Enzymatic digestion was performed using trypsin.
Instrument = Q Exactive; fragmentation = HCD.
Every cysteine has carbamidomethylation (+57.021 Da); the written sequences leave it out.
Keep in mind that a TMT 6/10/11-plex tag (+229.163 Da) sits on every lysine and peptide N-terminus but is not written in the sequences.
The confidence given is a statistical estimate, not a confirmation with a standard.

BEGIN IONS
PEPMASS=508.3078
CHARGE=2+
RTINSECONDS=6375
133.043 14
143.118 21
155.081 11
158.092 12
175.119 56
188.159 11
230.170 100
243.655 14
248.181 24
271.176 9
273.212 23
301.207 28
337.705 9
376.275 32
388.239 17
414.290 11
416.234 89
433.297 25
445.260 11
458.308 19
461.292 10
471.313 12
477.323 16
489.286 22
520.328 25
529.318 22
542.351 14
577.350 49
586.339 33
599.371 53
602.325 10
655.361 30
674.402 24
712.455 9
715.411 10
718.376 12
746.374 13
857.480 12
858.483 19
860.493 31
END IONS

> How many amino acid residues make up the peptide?
Peptide length = 8 residues.

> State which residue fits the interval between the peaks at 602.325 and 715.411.
For a gap of 113.086, the match is leucine or isoleucine (L/I), with residue mass 113.084.

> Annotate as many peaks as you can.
[(158.092, "y1-NH3+"), (175.119, "y1+"), (230.170, "intact tag"), (273.212, "a1+"), (301.207, "b1+"), (414.290, "b2+"), (471.313, "b3+"), (542.351, "b4+"), (599.371, "b5+"), (602.325, "y6+"), (712.455, "b6+"), (715.411, "y7+")]

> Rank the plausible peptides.
ALGAGIER
Match confidence: very strong, 99%

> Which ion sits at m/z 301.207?
Ion b1+ is the peak at m/z 301.207: the first residue (A), charge 1+.

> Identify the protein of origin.
Heterogeneous nuclear ribonucleoprotein M (HNRNPM, P52272), residues 599 to 606.

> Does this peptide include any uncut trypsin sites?
Missed sites: 0.